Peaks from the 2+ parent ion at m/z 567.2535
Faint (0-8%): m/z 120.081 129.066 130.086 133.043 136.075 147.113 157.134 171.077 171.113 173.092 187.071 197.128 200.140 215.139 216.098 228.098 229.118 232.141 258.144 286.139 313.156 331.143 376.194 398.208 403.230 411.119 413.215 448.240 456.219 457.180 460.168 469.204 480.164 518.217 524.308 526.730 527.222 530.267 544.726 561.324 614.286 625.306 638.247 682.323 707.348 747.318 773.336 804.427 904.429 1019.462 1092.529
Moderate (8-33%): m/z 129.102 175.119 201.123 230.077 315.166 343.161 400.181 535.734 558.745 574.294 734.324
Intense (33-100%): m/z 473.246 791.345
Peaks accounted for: y1+ at 175.119, y2+ at 232.141, y4+ at 376.194, y5+ at 473.246, y6+ at 574.294, y7+ at 734.324, y8+ at 791.345, y9+ at 904.429, y10+ at 1019.462, b2+ at 230.077, b3+ at 343.161, b4+ at 400.181, y5-NH3+ at 456.219, y8-H2O+ at 773.336, a3+ at 315.166, precursor-NH3++ at 558.745, int. IG at 171.113, int. DI-CO at 201.123, int. DI at 229.118, int. DIG at 286.139, int. IGC(+57.02) at 331.143, imm. C(cam) at 133.043
Proposed sequence: (+43.01)-ADIGC(+57.02)TPGSGR, high, 90%
Modifications: carbamylation on the N-terminus and carbamidomethylation on C5; Monoisotopic mass: 1132.4931 Da; Intensity explained: 73%; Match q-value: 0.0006; Protein match: Complement C3 (C3, Q2UVX4); Protein positions: 621-631; Residues whose order the peaks leave open: G8-S9

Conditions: Sample organism: Homo sapiens. Experimental condition: strain: LX-2; material: hepatic stellate cells (live-cell labeling); comparison: 10 µM DP-PT probe versus no-probe control. The protease used was trypsin. MS2 spectra: HCD, acquired on Q Exactive.